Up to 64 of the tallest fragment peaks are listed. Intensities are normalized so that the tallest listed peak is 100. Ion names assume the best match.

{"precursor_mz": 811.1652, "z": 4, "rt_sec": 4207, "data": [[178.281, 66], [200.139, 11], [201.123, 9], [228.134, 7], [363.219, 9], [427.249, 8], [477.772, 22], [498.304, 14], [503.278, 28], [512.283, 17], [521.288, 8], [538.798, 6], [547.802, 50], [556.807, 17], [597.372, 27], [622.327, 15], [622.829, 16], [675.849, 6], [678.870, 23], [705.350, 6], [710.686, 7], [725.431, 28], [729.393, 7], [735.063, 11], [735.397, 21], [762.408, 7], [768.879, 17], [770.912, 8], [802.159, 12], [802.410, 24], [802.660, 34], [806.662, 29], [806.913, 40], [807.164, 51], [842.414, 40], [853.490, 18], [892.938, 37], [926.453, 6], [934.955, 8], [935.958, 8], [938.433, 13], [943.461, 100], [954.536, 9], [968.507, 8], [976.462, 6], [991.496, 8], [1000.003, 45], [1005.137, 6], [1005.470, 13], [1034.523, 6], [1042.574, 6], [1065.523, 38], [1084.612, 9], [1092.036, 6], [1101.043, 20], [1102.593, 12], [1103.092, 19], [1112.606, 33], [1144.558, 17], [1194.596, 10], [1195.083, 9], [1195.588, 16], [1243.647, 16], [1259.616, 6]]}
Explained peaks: 1194.596 = y10, 768.879 = y13 2+ +NEV, 842.414 = y14 2+ +F, 892.938 = y15 2+ +T, 943.461 = y16 2+ +T, 1000.003 = y17 2+ +L, 1065.523 = y18 2+ +M, 710.686 = y18 3+, 1101.043 = y19 2+ +A, 1144.558 = y20 2+ +S, 1195.083 = y21 2+ +T, 991.496 = y26 3+, 498.304 = b4, 597.372 = b5 +V, 725.431 = b6 +Q, 363.219 = b6 2+, 853.490 = b7 +Q, 427.249 = b7 2+, 954.536 = b8 +T, 477.772 = b8 2+, 521.288 = b9 2+ +S, 1112.606 = b10 +A, 556.807 = b10 2+, 1243.647 = b11 +M, 622.327 = b11 2+, 678.870 = b12 2+ +L, 729.393 = b13 2+ +T, 200.139 = y3-NH3 2+, 934.955 = y16-NH3 2+, 1092.036 = y19-H2O 2+, 512.283 = b9-H2O 2+, 547.802 = b10-H2O 2+, 770.912 = b14-H2O 2+, 1084.612 = a10, 806.662 = parent-H2O 4+, 806.913 = parent-NH3 4+, 228.134 = VQ internal, 622.829 = b11 2+ isotope, 807.164 = parent-NH3 4+ isotope, 1195.588 = y21 2+ isotope
Call: RLVEVQQTSAMLTTFNEVDMTAVM(+15.99)NLRK (low); else RLVEVQQTSAMLTTFNEVDM(+15.99)TAVMNLRK (low)
The fragments leave the site open.
From protein: Dihydrolipoyllysine-residue succinyltransferase component of 2-oxoglutarate dehydrogenase complex (odhB, P16263); Position in protein: 202-229; Taxon: Bacillus subtilis

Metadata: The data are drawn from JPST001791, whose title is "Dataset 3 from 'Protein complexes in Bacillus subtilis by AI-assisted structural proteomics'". The sample was prepared from Bacillus subtilis subsp. subtilis str. 168. Conditions of this sample: strain: 168; material: cells, soluble proteome; treatment: in-cell crosslinking with DSSO; extract: crosslinked peptides enriched by cation exchange and size exclusion chromatography. Cleaved with trypsin. MS instrument: Orbitrap Fusion Lumos.